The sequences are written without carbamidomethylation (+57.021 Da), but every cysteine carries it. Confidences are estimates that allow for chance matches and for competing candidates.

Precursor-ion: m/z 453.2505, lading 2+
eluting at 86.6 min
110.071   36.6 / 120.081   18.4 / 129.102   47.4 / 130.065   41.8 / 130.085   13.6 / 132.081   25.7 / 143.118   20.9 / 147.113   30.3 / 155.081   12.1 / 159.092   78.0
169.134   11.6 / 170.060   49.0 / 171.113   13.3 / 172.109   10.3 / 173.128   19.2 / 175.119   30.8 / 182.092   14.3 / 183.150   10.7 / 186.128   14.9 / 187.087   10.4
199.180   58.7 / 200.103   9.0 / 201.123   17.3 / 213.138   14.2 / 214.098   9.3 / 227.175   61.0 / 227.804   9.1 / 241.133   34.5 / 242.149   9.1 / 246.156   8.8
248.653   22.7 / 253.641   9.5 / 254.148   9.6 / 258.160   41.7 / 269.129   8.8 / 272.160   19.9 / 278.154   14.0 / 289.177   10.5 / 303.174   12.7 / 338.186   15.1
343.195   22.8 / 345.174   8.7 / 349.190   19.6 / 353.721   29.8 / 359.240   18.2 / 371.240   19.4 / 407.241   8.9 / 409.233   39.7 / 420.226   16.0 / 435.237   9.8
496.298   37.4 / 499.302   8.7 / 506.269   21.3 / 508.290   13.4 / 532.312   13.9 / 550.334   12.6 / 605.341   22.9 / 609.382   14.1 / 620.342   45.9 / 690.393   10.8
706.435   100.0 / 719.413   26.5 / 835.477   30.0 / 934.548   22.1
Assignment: WVSLAAMK 0.99
Protein's organism: Mus musculus | Order taken from the database: S3-L4
Fragment annotation: y(1) +K (147.113) | y(2) +M (278.154) | y(3) +A (349.190) | y(4) +A (420.226) | y(6) +SL (620.342) | y(7) +V (719.413) | y(1)-H2O (129.102) | y(1)-NH3 (130.085) | a(2) (258.160) | imm(W) (159.092)
Likely interfering peptide: LLQAVEPIHLAR [z=3] - y(1) (175.119) | b(2) (227.175) | y(2) (246.156) | y(3) (359.240) | y(4) (496.298) | y(5) (609.382) | y(6) (706.435) | y(7) (835.477) | y(8) (934.548)

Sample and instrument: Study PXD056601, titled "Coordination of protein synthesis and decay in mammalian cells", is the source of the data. Taxon: Mus musculus. Proteins were cut into peptides with trypsin. The instrument was Orbitrap Exploris 480, and the fragmentation method was HCD.